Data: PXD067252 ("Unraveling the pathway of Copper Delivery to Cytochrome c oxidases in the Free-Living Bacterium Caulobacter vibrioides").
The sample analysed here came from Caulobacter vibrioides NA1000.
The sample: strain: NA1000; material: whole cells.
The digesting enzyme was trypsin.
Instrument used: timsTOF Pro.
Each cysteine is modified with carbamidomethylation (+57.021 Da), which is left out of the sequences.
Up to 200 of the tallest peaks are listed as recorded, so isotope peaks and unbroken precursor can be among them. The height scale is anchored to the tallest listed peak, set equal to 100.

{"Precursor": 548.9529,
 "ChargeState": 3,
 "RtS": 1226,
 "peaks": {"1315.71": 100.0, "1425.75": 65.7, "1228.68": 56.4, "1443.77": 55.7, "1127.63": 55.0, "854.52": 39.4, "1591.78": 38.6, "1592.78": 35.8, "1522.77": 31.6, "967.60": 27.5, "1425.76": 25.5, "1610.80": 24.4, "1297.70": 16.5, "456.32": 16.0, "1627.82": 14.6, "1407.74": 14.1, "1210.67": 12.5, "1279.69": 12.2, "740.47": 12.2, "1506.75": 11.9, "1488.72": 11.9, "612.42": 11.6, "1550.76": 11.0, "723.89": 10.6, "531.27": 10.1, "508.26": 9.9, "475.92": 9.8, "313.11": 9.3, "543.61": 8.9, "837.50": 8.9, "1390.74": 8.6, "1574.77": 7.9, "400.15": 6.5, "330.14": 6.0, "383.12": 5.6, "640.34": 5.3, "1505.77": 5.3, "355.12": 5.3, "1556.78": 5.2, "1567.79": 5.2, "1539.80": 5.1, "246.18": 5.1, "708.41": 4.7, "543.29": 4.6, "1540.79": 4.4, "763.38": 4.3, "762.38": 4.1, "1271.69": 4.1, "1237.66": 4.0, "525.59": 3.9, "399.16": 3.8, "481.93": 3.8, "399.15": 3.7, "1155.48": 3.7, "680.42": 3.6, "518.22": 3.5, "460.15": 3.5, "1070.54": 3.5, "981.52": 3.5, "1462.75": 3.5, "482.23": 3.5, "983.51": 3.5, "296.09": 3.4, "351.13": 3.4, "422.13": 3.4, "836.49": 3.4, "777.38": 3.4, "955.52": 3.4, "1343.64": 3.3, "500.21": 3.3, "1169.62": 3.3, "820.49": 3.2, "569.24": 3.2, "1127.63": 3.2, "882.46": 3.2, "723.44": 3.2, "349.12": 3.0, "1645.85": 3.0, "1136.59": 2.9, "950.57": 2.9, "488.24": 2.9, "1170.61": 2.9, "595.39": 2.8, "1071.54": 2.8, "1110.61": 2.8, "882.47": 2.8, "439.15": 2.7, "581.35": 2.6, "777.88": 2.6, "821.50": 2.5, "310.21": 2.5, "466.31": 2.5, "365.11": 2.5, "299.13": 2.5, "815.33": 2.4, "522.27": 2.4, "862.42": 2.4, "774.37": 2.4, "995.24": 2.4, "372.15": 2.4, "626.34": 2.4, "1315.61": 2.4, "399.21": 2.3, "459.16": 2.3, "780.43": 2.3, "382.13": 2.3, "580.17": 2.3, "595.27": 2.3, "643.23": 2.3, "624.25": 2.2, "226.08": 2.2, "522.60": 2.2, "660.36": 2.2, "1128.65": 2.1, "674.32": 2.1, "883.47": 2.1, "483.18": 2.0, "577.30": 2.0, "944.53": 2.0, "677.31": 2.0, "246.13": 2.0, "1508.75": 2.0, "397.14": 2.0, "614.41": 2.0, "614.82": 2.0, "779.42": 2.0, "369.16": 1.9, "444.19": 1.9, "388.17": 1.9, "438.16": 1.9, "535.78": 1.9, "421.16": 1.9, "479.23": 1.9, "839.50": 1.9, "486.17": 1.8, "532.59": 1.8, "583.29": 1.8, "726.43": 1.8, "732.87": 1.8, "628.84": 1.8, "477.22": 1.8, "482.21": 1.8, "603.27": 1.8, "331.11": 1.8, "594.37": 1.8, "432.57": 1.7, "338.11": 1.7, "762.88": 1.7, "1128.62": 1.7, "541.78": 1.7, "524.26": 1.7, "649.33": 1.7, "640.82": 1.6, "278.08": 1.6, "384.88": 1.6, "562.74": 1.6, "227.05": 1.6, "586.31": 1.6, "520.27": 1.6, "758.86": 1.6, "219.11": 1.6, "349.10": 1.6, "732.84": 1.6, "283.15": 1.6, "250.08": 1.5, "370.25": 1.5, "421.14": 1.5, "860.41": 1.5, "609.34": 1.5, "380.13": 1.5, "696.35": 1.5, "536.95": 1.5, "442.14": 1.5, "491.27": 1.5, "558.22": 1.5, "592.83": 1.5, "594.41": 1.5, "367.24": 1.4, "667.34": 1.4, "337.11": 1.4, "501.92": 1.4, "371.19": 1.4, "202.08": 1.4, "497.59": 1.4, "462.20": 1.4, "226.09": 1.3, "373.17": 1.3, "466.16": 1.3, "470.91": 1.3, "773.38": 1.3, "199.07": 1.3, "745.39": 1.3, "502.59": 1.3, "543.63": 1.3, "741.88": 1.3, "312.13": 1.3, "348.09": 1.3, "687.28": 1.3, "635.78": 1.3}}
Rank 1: SNQSTCINQRPLVK (firm, 99%)
PTMs: only the fixed ones
Matched intensity: 43%
Bond coverage: 11 of 13
Protein: DNA-directed RNA polymerase subunit beta (rpoB, B8GZW7)
Location: 765-778
Protein's organism: Caulobacter vibrioides
Observed mass: 1643.837 Da
Stretches of unproven order: P11-L12, V13-K14
Ion assignments:
202.08  b2
246.18  y2
310.21  internal-PLV
312.13  b3-H2O
313.11  b3-NH3
330.14  b3
331.11  internal-STC-H2O
349.12  internal-STC
367.24  internal-RPL
388.17  internal-CIN
399.16  b4-H2O
399.21  internal-NQR
400.15  b4-NH3
456.32  y4
462.20  internal-STCI
481.93  y12(3+)
500.21  b5-H2O
518.22  b5
595.27  b10(2+)
595.39  y5-NH3
612.42  y5
740.47  y6
779.42  y13(2+)
837.50  y7-NH3
854.52  y7
950.57  y8-NH3
967.60  y8
1110.61  y9-NH3
1127.63  y9
1210.67  y10-H2O
1228.68  y10
1297.70  y11-H2O
1315.71  y11
1425.76  y12-H2O
1443.77  y12
1539.80  y13-H2O
1540.79  y13-H2O 13C